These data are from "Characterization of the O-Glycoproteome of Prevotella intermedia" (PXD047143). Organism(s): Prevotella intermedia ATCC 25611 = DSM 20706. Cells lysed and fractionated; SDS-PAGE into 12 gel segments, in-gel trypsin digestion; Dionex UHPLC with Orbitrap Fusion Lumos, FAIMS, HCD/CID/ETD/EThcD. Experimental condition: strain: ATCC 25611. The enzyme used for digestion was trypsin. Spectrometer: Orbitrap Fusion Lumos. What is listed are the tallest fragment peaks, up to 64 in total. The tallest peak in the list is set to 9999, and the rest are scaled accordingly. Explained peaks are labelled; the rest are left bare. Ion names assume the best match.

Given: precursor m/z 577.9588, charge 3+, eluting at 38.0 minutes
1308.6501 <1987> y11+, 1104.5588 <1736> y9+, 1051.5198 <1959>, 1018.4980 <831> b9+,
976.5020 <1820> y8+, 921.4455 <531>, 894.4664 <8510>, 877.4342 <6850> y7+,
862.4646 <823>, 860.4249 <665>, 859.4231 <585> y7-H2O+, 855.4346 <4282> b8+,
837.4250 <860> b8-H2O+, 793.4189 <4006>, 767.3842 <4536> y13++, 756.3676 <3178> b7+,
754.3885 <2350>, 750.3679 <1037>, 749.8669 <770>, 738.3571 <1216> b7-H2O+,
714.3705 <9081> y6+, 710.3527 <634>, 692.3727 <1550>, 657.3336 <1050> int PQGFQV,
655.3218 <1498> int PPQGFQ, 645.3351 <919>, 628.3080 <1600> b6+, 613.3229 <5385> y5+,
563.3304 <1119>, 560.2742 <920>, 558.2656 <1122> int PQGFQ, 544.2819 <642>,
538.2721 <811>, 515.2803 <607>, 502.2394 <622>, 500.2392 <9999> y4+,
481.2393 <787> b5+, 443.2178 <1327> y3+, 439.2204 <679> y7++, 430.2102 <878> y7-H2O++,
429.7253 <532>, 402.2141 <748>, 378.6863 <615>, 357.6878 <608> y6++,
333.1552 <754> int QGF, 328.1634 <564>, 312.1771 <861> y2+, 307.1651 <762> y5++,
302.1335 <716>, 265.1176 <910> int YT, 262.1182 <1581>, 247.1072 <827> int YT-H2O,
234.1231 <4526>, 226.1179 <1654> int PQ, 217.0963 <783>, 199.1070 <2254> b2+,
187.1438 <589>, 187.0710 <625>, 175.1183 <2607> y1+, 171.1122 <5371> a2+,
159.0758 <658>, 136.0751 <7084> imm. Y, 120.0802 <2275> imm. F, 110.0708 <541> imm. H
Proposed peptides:
1. TPPQGFQVYTLGMHR - almost certain, 98%
Modifications: none
Molecular formula: C78H118N22O21S
Theoretical neutral mass: 1730.8563 Da
Explained intensity: 68%
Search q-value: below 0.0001
Probably mixed in: NFTTEQFLR (2+), giving 262.1182 (b2+); 563.3304 (y4+); 692.3727 (y5+); 793.4189 (y6+); 894.4664 (y7+)